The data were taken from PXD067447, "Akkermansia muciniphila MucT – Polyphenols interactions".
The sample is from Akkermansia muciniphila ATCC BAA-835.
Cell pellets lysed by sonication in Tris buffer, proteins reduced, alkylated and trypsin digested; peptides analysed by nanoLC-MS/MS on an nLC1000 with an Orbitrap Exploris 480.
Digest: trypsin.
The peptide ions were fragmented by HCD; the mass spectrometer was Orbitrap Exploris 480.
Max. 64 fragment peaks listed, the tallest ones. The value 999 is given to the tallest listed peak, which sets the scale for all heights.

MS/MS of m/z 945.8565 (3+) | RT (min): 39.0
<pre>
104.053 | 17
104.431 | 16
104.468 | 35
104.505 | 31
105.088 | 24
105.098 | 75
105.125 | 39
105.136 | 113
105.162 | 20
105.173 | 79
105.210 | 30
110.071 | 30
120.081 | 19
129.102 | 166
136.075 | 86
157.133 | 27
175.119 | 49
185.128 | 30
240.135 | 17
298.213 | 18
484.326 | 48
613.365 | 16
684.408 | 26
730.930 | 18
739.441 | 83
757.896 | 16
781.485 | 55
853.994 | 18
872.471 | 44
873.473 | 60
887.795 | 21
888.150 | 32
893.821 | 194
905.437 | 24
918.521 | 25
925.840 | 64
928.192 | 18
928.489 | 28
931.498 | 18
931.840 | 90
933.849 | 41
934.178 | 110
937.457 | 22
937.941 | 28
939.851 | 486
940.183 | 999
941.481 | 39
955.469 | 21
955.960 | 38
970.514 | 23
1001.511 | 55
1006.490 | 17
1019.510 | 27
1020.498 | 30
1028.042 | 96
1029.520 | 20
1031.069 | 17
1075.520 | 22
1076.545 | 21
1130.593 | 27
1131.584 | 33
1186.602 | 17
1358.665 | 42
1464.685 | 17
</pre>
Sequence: FMAVVARPEEIDRVLVNDLHRLSR [very likely, 90%]
Modified residues: none; Precursor mass error: +4.9 ppm; Matched intensity: 51%; Bond coverage: 8 of 23; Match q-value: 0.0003; Species: Akkermansia muciniphila; Precursor neutral mass: 2834.548 Da
Annotation:
<pre>
104.053 | 17 = immonium M
104.431 | 16 = n/a
104.468 | 35 = n/a
104.505 | 31 = n/a
105.088 | 24 = n/a
105.098 | 75 = n/a
105.125 | 39 = n/a
105.136 | 113 = n/a
105.162 | 20 = n/a
105.173 | 79 = n/a
105.210 | 30 = n/a
110.071 | 30 = immonium H
120.081 | 19 = immonium F
129.102 | 166 = n/a
136.075 | 86 = n/a
157.133 | 27 = n/a
175.119 | 49 = y_1
185.128 | 30 = n/a
240.135 | 17 = n/a
298.213 | 18 = n/a
484.326 | 48 = n/a
613.365 | 16 = n/a
684.408 | 26 = n/a
730.930 | 18 = y_12-NH3++
739.441 | 83 = y_12++
757.896 | 16 = b_13++
781.485 | 55 = y_6
853.994 | 18 = n/a
872.471 | 44 = b_8
873.473 | 60 = n/a
887.795 | 21 = n/a
888.150 | 32 = n/a
893.821 | 194 = n/a
905.437 | 24 = n/a
918.521 | 25 = n/a
925.840 | 64 = n/a
928.192 | 18 = n/a
928.489 | 28 = n/a
931.498 | 18 = n/a
931.840 | 90 = n/a
933.849 | 41 = n/a
934.178 | 110 = n/a
937.457 | 22 = n/a
937.941 | 28 = n/a
939.851 | 486 = precursor-H2O+++
940.183 | 999 = precursor-NH3+++
941.481 | 39 = n/a
955.469 | 21 = n/a
955.960 | 38 = n/a
970.514 | 23 = b_17++
1001.511 | 55 = b_9
1006.490 | 17 = n/a
1019.510 | 27 = b_18-NH3++
1020.498 | 30 = n/a
1028.042 | 96 = b_18++
1029.520 | 20 = n/a
1031.069 | 17 = y_17++
1075.520 | 22 = n/a
1076.545 | 21 = n/a
1130.593 | 27 = n/a
1131.584 | 33 = n/a
1186.602 | 17 = n/a
1358.665 | 42 = b_12
1464.685 | 17 = n/a
</pre>
Likely co-fragmented peptide: ALLAEHQYTSAYDYLKTAEEGYEKEGMAEPLVR/4 at m/z 944.71, with 185.128 [b_2] | 298.213 [b_3] | 484.326 [y_4] | 613.365 [y_5] | 684.408 [y_6]